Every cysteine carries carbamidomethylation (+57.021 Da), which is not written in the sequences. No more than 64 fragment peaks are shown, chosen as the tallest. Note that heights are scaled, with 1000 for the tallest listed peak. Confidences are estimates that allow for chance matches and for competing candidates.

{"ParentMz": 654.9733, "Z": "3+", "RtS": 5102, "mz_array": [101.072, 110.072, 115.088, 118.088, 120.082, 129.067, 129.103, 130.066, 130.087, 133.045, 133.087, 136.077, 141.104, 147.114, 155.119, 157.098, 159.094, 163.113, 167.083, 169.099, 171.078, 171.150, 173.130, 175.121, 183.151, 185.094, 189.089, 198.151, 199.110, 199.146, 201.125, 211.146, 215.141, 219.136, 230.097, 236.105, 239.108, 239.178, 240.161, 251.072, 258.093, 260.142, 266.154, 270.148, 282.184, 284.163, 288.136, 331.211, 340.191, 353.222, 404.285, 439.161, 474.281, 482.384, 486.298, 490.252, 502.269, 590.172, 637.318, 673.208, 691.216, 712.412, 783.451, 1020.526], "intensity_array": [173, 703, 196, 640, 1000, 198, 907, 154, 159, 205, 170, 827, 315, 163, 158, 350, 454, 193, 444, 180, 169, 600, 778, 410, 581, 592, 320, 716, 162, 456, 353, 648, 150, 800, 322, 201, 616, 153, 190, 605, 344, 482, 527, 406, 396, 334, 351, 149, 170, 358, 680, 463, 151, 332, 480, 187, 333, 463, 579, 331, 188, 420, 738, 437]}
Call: APSVFPLAPCCGDTPSSTV
Reliability: strong
Mods: only the fixed ones
Calculated mass: 1961.8863 Da
Error: +6.0 ppm
Bond coverage: 7 of 18
Termini: one end was not made by the enzyme
Order taken from the database: A1-P2, S3-F5, P6-L7, P9-T14, P15-S17
Annotated peaks:
* 118.088 = y(1)
* 219.136 = y(2)
* 490.252 = y(5)
* 169.099 = b(2)
* 502.269 = b(5)
* 712.412 = b(7)
* 783.451 = b(8)
* 201.125 = y(2)-H2O
* 141.104 = a(2)
* 120.082 = immonium F
* 133.045 = immonium C(cam)

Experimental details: Material from Oryctolagus sp. 'Rabbit_OD' was analysed. Recorded for this sample: material: purified SUMO-remnant antibody; treatment: cross-linked with NQTGG peptide (DSS). Enzymatic digestion was performed using trypsin.